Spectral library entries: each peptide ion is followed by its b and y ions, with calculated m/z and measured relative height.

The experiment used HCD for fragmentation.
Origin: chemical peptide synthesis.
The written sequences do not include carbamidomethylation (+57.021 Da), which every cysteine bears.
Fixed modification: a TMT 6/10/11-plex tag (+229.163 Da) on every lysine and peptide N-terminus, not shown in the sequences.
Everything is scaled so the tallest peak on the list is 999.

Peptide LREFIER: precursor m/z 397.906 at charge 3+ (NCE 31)
175.119 (999) = y1
209.126 (60) = y3^2
250.181 (400) = b2^2
282.661 (50) = y4^2
304.162 (619) = y2
314.703 (310) = b3^2
343.254 (240) = b1
388.237 (350) = b4^2
417.246 (789) = y3
425.233 (80) = y6^2
444.779 (330) = b5^2
509.300 (719) = b6^2
564.314 (559) = y4
693.357 (340) = y5
775.466 (60) = b4
888.550 (30) = b5

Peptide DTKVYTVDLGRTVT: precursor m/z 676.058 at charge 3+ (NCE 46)
120.066 (100) = y1
219.134 (110) = y2
345.197 (999) = b1
402.255 (539) = b3^2
446.245 (240) = b2
451.789 (519) = b4^2
476.283 (50) = y4
533.321 (490) = b5^2
583.845 (390) = b6^2
612.335 (30) = y11^2
633.379 (100) = b7^2
646.388 (959) = y6
690.892 (919) = b8^2
747.434 (110) = b9^2
761.415 (90) = y7
775.945 (70) = b10^2
790.964 (20) = y12^2
803.503 (60) = b3
841.488 (30) = y13^2
860.484 (70) = y8
902.571 (40) = b4
904.520 (20) = b12^2
961.531 (90) = y9
1065.635 (20) = b5
1124.595 (90) = y10
1166.682 (10) = b6
1223.663 (90) = y11

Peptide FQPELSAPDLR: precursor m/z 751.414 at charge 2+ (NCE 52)
175.119 (799) = y1
288.203 (999) = y2
377.239 (410) = b1
500.283 (10) = y4
505.297 (260) = b2
731.393 (80) = b4
844.477 (10) = b5

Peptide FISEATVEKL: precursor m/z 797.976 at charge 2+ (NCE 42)
377.239 (999) = b1
489.360 (310) = y2
490.323 (290) = b2
577.355 (170) = b3
618.402 (180) = y3
706.397 (260) = b4
717.471 (90) = y4
732.429 (20) = b9^2
777.434 (190) = b5
818.518 (80) = y5
878.482 (170) = b6
889.556 (70) = y6
977.551 (50) = b7
1018.598 (30) = y7
1105.630 (80) = y8
1106.593 (110) = b8
1218.714 (40) = y9